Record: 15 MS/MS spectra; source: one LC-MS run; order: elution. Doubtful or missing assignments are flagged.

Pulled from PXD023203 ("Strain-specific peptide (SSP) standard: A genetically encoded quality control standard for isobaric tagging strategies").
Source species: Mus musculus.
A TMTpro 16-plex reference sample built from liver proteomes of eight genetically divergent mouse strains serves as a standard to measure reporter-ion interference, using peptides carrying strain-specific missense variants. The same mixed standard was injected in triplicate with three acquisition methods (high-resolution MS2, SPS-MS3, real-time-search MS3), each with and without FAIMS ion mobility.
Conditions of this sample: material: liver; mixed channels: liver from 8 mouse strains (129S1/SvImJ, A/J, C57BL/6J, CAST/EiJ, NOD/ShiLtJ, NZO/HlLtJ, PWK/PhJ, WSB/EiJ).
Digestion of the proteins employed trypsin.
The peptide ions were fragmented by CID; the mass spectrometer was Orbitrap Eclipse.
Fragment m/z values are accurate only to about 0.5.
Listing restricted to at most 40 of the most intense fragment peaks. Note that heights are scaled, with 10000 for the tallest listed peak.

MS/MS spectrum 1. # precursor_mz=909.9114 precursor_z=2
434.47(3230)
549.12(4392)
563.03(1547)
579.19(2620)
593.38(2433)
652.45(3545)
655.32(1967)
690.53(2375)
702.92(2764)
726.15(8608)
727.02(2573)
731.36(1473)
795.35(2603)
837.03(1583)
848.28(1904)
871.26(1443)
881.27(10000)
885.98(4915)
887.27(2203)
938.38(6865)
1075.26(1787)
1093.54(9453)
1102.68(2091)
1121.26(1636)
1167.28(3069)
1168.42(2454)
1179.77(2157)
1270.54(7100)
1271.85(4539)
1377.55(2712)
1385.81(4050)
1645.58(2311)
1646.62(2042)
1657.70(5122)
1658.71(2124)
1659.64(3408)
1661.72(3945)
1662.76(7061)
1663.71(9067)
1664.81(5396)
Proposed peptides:
1. [TMTpro]-EDCTQPDYEATSR, very strong
Organism: Mus musculus; Neutral mass: 1817.808 Da; Order not fixed by the main ion series: E1-D2, T4-Q5, P6-D7, E9-R13
Annotation:
mz,ion
434.47,b1 or y4
549.12,b2
563.03,y5
652.45,b3
726.15,y6
727.02,y6 M+1
881.27,b5
938.38,y8
1093.54,b7
1167.28,y10
1168.42,y10 M+1
1270.54,y11
1385.81,y12 or b9

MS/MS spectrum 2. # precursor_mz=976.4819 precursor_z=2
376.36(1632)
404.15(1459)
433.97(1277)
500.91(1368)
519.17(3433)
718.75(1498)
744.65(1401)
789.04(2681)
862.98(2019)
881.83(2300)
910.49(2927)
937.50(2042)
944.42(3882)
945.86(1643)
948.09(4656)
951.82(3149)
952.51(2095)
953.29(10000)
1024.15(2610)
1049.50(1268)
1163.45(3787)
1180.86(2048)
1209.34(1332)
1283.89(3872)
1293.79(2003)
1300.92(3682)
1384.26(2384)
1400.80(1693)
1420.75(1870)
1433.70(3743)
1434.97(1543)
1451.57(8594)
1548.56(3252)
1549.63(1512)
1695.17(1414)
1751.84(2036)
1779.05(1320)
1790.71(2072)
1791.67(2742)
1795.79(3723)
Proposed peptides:
1. [TMTpro]-VDNSS[Formyl]LTGESEPQTR, very weak
2. [TMTpro]-VDNS[Formyl]SLTGESEPQTR, very weak
Neutral mass: 1950.949 Da
Annotation for the first candidate:
mz,ion
404.15,y3 or b1
519.17,b2
1049.50,b7
1433.70,y13
1451.57,b11
1548.56,y14
1549.63,y14 M+1

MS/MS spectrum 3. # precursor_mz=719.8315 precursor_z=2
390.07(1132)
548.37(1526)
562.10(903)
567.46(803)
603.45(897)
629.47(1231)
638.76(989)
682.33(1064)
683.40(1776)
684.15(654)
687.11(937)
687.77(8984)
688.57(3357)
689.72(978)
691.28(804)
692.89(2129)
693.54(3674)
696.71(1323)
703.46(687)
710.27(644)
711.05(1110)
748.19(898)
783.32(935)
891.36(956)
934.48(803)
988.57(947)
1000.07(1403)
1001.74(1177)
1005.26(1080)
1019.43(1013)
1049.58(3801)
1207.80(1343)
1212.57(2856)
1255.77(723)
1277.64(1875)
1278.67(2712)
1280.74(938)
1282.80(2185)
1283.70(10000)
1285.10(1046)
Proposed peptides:
1. [TMTpro]-EGAEGWDYAH, very strong
Organism: Mus musculus; Neutral mass: 1437.648 Da; Order not fixed by the main ion series: G2-A3, G5-W6
Annotation:
mz,ion
390.07,y3
562.10,b3
691.28,y5 or b4
711.05,p-H2O^2
748.19,y6
934.48,b6
1005.26,y9
1049.58,b7
1212.57,b8
1255.77,a9
1283.70,b9

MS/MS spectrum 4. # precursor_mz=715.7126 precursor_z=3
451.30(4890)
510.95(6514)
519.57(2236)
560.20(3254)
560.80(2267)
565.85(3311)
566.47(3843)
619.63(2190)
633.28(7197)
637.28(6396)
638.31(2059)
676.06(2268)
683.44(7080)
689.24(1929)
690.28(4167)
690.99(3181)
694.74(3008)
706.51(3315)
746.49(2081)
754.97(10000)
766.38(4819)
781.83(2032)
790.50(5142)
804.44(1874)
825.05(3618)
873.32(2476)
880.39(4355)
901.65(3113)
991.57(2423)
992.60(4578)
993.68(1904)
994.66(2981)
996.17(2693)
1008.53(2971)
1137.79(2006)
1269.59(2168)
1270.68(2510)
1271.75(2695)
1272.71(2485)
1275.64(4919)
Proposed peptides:
1. [TMTpro]-AHYGGFTVQNEAS[Formyl]K[TMTpro], strong
Organism: Mus musculus; Neutral mass: 2144.116 Da; Order not fixed by the main ion series: A1-T7
Annotation:
mz,ion
451.30,y1
510.95,b7-H2O^2
519.57,b7^2
566.47,y2
633.28,b9^2
637.28,y3
638.31,y3 M+1
690.28,b10^2
754.97,b11^2
766.38,y4
781.83,b12-NH3^2 or b12-H2O^2
790.50,b12^2 or b5
880.39,y5
991.57,y6-NH3
1008.53,y6
1137.79,b8

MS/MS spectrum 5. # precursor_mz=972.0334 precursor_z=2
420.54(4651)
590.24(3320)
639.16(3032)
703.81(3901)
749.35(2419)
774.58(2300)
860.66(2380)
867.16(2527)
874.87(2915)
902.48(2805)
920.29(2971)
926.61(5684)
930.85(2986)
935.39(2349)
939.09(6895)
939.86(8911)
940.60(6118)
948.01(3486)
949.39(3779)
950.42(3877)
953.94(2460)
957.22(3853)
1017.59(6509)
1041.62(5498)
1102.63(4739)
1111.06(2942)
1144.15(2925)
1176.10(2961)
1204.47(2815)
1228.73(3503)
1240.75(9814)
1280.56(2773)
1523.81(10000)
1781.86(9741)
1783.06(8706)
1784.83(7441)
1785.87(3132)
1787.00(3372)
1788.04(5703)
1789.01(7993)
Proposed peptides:
1. [TMTpro]-DLGLAQDSAT[Formyl]STK[TMTpro], weak
2. [TMTpro]-DLGLAQDS[Formyl]ATSTK[TMTpro], very weak
3. [TMTpro]-DLGLAQDSATS[Formyl]TK[TMTpro], very weak
4. [TMTpro]-DLGLAQDSATST[Formyl]K[TMTpro], very weak
Organism: Mus musculus; Neutral mass: 1942.052 Da
Annotation for the first candidate:
mz,ion
420.54,b1
590.24,b3
774.58,b5
902.48,b6
926.61,y6
1017.59,b7
1041.62,y7
1240.75,y9
1523.81,y12

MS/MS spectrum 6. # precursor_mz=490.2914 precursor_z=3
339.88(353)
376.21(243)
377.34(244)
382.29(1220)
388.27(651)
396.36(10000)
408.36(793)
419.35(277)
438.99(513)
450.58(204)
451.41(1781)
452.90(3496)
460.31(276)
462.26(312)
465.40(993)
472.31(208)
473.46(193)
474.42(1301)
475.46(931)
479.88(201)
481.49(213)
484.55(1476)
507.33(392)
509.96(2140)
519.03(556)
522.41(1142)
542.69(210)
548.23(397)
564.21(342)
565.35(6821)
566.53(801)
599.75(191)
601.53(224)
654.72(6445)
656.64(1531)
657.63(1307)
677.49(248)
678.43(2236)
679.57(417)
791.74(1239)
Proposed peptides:
1. [TMTpro]-AMFHINK[TMTpro], strong
Neutral mass: 1467.852 Da; Order not fixed by the main ion series: none
Annotation:
mz,ion
376.21,b1
396.36,b4^2
408.36,y4^2
451.41,y1
452.90,b5^2
484.55,p-H2O^3
507.33,b2
509.96,b6^2
565.35,y2
566.53,y2 M+1
678.43,y3
679.57,y3 M+1

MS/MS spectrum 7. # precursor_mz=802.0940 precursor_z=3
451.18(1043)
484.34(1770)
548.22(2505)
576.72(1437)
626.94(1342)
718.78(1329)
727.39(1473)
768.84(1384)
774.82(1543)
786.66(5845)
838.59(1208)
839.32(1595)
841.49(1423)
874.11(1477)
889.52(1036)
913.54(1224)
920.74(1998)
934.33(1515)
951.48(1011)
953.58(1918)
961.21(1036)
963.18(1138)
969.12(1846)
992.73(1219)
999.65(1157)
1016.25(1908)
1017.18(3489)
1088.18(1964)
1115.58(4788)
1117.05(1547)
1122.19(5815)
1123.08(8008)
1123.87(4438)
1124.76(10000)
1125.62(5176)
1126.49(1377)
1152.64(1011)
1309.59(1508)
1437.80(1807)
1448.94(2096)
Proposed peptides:
1. [TMTpro]-K[TMTpro]TEQGPPSS[Formyl]EYIFER, weak
2. [TMTpro]-K[TMTpro]TEQGPPS[Formyl]SEYIFER, very weak
Organism: Mus musculus; Neutral mass: 2403.260 Da
Annotation for the first candidate:
mz,ion
451.18,y3
484.34,b3^2
548.22,b4^2
576.72,b5^2
626.94,y10^2
727.39,y5
774.82,b9^2 or y13-H2O^2
838.59,b2
839.32,b10^2 or y6-NH3
1115.58,b14^2
1124.76,a5
1152.64,b5
1309.59,y11
1437.80,y12

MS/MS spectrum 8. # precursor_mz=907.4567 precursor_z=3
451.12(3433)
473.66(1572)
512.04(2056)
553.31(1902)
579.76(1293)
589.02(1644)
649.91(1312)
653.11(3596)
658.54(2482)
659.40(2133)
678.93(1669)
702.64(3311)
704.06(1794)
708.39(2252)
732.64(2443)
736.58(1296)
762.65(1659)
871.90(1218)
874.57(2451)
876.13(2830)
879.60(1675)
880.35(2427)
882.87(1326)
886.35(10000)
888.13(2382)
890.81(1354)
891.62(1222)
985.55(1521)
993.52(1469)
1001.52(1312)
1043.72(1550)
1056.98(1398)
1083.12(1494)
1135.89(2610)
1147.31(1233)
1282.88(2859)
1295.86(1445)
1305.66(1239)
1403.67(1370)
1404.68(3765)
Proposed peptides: unassigned
Neutral mass: 2719.348 Da

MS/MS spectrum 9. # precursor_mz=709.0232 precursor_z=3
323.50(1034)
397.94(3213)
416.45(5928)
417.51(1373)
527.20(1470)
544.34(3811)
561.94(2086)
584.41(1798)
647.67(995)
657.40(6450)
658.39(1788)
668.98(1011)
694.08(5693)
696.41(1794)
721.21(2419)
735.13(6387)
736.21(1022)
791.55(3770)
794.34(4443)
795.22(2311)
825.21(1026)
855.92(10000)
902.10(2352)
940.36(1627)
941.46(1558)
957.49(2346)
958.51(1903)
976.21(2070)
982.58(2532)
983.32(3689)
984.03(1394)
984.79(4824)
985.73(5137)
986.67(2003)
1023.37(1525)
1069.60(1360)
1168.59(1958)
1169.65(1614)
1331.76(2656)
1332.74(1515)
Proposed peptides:
1. [TMTpro]-YLDEDT[Formyl]VYHLQPSGR, strong
Organism: Mus musculus; Neutral mass: 2124.048 Da; Order not fixed by the main ion series: Y1-D3, E4-D5, Q11-G14
Annotation:
mz,ion
397.94,y7^2
527.20,y5-NH3
544.34,y5
584.41,y10-H2O^2
657.40,y6
658.39,y6 M+1
696.41,b3
735.13,b9^2
791.55,b10^2
794.34,y7
795.22,y7 M+1
940.36,b5
957.49,y8
976.21,b14^2
1069.60,b6
1168.59,b7
1169.65,b7 M+1
1331.76,b8
1332.74,b8 M+1

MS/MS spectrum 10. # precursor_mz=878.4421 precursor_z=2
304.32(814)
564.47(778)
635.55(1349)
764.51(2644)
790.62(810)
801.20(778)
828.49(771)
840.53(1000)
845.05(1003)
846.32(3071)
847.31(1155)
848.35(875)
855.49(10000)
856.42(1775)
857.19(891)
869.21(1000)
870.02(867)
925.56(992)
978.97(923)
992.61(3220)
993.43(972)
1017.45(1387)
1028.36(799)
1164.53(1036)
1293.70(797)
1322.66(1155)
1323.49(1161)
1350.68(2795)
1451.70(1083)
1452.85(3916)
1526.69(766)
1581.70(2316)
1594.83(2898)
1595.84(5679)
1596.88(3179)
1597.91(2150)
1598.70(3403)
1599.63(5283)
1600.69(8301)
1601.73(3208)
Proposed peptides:
1. [TMTpro]-TGTAEMS[Formyl]SILEER, weak
2. [TMTpro]-TGTAEMSS[Formyl]ILEER, very weak
Organism: Mus musculus; Neutral mass: 1754.870 Da
Annotation for the first candidate:
mz,ion
304.32,y2
564.47,b3
635.55,b4
764.51,b5
992.61,y8
993.43,y8 M+1
1293.70,y11
1350.68,y12
1452.85,b11
1581.70,b12

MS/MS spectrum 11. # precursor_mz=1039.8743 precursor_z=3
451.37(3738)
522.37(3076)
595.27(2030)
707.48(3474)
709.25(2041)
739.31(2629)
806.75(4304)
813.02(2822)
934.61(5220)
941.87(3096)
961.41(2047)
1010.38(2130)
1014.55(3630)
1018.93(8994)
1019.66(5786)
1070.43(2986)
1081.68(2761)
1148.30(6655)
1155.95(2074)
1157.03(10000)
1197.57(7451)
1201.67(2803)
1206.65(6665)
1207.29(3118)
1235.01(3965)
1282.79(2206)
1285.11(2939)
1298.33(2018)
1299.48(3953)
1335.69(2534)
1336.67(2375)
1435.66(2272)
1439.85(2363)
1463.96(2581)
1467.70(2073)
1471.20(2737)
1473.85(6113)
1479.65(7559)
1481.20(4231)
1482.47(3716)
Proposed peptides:
1. [TMTpro]-TS[Formyl]RPENAIIYSNNEDFQVGQAK[TMTpro], weak
2. [TMTpro]-T[Formyl]SRPENAIIYSNNEDFQVGQAK[TMTpro], very weak
Neutral mass: 3116.601 Da
Annotation for the first candidate:
mz,ion
451.37,y1
522.37,y2
707.48,y4
739.31,b10^2
934.61,y6
961.41,b14^2
1010.38,b15-H2O^2 or b15-NH3^2
1018.93,b15^2
1081.68,y7
1157.03,b17^2
1201.67,b8
1235.01,b19^2
1299.48,y20^2
1439.85,y10

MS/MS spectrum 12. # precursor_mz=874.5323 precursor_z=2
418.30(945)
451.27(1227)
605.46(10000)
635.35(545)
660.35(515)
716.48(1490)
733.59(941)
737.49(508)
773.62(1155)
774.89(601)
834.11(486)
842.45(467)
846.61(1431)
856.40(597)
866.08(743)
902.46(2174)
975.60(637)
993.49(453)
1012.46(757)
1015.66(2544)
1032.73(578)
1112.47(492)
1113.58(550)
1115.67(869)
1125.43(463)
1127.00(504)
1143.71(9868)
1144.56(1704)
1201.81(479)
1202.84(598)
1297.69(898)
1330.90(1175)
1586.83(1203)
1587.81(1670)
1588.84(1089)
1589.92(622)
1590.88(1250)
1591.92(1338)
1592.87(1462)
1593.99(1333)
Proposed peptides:
1. [TMTpro]-LQNLQ[Deamidated]LQPGK[TMTpro], very strong
Organism: Mus musculus; Neutral mass: 1747.050 Da; Order not fixed by the main ion series: P8-G9
Annotation:
mz,ion
418.30,b1
451.27,y1
605.46,y3
660.35,b3
716.48,y4-NH3
733.59,y4
773.62,b4
846.61,y5
902.46,b5
975.60,y6
1015.66,b6
1115.67,a7
1143.71,b7
1144.56,b7 M+1
1202.84,y8
1297.69,b9
1330.90,y9

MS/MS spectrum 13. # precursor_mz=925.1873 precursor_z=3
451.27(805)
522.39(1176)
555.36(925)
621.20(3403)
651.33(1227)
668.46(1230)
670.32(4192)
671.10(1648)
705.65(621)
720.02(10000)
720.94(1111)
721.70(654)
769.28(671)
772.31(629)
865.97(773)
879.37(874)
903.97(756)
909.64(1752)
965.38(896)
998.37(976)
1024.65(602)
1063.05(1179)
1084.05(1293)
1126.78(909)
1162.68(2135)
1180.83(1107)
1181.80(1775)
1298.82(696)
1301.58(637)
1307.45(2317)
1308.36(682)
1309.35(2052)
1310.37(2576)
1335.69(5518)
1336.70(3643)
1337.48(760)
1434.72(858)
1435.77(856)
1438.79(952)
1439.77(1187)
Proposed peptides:
1. [TMTpro]-K[TMTpro]GESVMVVPTLS[Formyl]EEEAK[TMTpro], strong
Organism: Mus musculus; Neutral mass: 2772.540 Da; Order not fixed by the main ion series: K1-V5, P9-L11
Annotation:
mz,ion
451.27,y1
522.39,y2
555.36,b5^2
621.20,b6^2
651.33,y3
668.46,y9^2
670.32,b7^2
720.02,b8^2
909.64,y5
1024.65,y6
1126.78,b15^2
1335.69,y9
1336.70,y9 M+1
1434.72,y10
1435.77,y10 M+1
1438.79,b8

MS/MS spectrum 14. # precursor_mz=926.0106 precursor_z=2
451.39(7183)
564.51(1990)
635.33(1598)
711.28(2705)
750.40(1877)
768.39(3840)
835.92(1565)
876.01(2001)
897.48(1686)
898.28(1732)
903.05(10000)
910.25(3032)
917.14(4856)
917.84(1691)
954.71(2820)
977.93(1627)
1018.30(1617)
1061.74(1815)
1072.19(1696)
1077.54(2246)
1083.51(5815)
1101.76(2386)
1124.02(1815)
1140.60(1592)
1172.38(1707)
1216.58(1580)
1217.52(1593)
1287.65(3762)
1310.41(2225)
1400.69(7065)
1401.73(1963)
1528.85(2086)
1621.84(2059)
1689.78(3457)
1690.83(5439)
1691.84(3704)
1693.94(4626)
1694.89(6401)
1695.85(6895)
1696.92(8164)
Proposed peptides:
1. [TMTpro]-TTQS[Formyl]GFEGFLK[TMTpro], strong
Organism: Mus musculus; Neutral mass: 1850.007 Da; Order not fixed by the main ion series: T1-Q3, G5-F6
Annotation:
mz,ion
451.39,y1
564.51,y2
635.33,b3
711.28,y3
750.40,b4
768.39,y4
897.48,y5
917.14,p-H2O^2
917.84,p-NH3^2
954.71,b6
1083.51,b7
1101.76,y7
1140.60,b8
1216.58,y8
1287.65,b9
1400.69,b10
1401.73,b10 M+1

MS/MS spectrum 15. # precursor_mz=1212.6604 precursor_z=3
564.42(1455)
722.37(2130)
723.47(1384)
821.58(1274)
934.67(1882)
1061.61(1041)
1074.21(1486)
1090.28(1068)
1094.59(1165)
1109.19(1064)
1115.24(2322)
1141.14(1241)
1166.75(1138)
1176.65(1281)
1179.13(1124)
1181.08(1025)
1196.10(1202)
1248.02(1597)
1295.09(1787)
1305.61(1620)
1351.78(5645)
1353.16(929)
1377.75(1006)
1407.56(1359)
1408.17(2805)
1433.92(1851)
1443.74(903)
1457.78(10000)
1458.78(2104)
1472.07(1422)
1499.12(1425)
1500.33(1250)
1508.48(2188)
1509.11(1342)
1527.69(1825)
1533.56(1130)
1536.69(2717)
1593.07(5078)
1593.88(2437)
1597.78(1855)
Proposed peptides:
1. [TMTpro]-Q[Deamidated]FAPIHAEAPEFIEMSVEQEILVTGIK[TMTpro], moderate
2. [TMTpro]-QFAPIHAEAPEFIEMSVEQ[Deamidated]EILVTGIK[TMTpro], very weak
Neutral mass: 3634.959 Da
Annotation for the first candidate:
mz,ion
564.42,y2
722.37,y4
821.58,y5
934.67,y6
1061.61,y16-H2O^2
1166.75,b18^2
1176.65,y8
1295.09,b20^2
1351.78,b21^2
1408.17,b22^2
1433.92,y10
1457.78,b23^2
1508.48,b24^2
1536.69,b25^2
1593.07,b26^2 or y26-H2O^2